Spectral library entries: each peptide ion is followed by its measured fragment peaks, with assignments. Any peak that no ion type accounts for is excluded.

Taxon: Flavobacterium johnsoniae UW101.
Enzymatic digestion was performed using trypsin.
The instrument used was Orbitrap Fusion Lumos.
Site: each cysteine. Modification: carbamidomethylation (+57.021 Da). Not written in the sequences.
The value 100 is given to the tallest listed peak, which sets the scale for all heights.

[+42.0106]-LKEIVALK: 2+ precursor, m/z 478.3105
128.1060;17 a1 / 129.1013;83 y1-H2O / 130.0853;22 y1-NH3 / 143.1176;5 VA-CO internal / 147.1118;34 y1
171.1118;80 VA internal / 242.1848;7 y2-H2O / 243.1326;11 EI internal / 260.1956;27 y2 / 266.1850;22 b2-H2O
267.1689;8 b2-NH3 / 284.1952;18 b2 / 324.1903;11 EIV-H2O internal / 331.2327;32 y3 / 342.2011;22 EIV internal
395.2266;14 b3-H2O / 413.2377;38 b3 / 430.3011;13 y4 / 469.3062;7 parent-H2O^2 / 526.3184;9 b4
543.3843;18 y5 / 654.4164;13 y6-H2O / 672.4257;100 y6 / 696.4285;10 b6 / 800.5184;10 y7
Certainty: fairly confident